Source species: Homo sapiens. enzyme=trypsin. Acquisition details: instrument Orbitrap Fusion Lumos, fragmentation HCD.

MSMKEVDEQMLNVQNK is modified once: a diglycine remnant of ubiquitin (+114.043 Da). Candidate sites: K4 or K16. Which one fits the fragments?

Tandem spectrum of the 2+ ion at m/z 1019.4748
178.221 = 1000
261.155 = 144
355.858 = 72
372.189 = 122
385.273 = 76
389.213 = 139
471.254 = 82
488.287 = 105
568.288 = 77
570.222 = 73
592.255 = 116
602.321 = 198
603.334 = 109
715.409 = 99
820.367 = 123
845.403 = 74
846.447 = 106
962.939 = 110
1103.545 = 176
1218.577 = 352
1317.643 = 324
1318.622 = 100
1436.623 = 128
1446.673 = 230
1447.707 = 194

The location is K4: MSMK(gg)EVDEQMLNVQNK. The fragment evidence, y10 at 1218.577, y11 at 1317.643 and y12 at 1446.673, agrees with K4 but not with K16.

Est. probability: 99%
Peak identities:
261.155 → y2
389.213 → y3
488.287 → y4
602.321 → y5
715.409 → y6
846.447 → y7
1103.545 → y9
1218.577 → y10
1317.643 → y11
1446.673 → y12
592.255 → b4
820.367 → b6
1436.623 → b11
372.189 → y3-NH3
471.254 → y4-NH3